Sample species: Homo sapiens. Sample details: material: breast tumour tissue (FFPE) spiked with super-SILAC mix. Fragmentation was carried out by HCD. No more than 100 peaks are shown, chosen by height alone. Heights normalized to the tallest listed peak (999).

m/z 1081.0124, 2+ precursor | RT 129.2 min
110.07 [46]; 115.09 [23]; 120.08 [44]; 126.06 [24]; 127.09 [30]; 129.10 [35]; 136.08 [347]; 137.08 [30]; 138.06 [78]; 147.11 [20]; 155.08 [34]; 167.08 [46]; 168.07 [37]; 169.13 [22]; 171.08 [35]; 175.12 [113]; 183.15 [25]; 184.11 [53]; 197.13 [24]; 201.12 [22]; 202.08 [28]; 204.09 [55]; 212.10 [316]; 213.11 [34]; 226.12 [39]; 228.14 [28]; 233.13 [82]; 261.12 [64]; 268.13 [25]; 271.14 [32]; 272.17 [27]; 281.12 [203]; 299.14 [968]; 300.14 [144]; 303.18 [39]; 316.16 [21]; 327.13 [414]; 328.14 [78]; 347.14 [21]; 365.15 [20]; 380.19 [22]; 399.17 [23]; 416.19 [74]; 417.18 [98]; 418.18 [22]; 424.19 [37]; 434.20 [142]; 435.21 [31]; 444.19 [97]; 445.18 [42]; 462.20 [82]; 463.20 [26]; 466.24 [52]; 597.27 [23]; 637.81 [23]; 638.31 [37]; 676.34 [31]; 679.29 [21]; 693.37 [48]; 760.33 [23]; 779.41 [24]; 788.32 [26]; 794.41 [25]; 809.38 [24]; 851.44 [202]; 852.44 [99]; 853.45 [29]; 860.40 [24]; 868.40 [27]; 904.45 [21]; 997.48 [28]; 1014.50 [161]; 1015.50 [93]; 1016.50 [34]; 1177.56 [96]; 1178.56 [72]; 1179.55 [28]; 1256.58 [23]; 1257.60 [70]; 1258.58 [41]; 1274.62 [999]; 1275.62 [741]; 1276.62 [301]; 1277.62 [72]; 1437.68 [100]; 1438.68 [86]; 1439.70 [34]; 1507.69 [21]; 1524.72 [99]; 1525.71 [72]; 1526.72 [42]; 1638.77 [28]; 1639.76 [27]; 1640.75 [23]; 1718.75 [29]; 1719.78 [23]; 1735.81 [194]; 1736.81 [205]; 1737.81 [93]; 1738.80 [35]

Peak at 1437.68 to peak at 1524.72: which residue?
The gap comes to 87.04. The residue that fits is serine (S), residue mass 87.03.

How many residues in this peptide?
17 residues in total.

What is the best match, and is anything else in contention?
YYVPNSYPYYGTNLYQR, 99%

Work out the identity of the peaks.
y1 at 175.12, y2 at 303.18, y3 at 466.24, y5 at 693.37, y6 at 794.41, y7 at 851.44, y8 at 1014.50, y9 at 1177.56, y10 at 1274.62, y10++ at 637.81, y11 at 1437.68, y12 at 1524.72, y13 at 1638.77, y14 at 1735.81, y14++ at 868.40, b2 at 327.13, y5-NH3 at 676.34, y8-NH3 at 997.48, y10-H2O at 1256.58, y10-NH3 at 1257.60, y12-NH3 at 1507.69, y14-NH3 at 1718.75, a2 at 299.14, VP-CO internal at 169.13, PN-CO internal at 184.11, VP internal at 197.13, NS internal at 202.08, PN internal at 212.10, NL internal at 228.14, YP-CO internal at 233.13, YP internal at 261.12, NSY-H2O internal at 347.14, NSY internal at 365.15, YPY internal at 424.19, PNSY internal at 462.20, Y immonium at 136.08, Y immonium M+1 at 137.08, PN internal M+1 at 213.11, a2 M+1 at 300.14, b2 M+1 at 328.14, PNSY internal M+1 at 463.20, y7 M+1 at 852.44, y7 M+2 at 853.45, y8 M+1 at 1015.50, y8 M+2 at 1016.50, y9 M+1 at 1178.56, y10 M+1 at 1275.62, y10 M+2 at 1276.62, y10 M+3 at 1277.62, y11 M+1 at 1438.68, y11 M+2 at 1439.70, y12 M+1 at 1525.71, y12 M+2 at 1526.72, y13 M+1 at 1639.76, y14 M+1 at 1736.81, y14 M+2 at 1737.81, y14 M+3 at 1738.80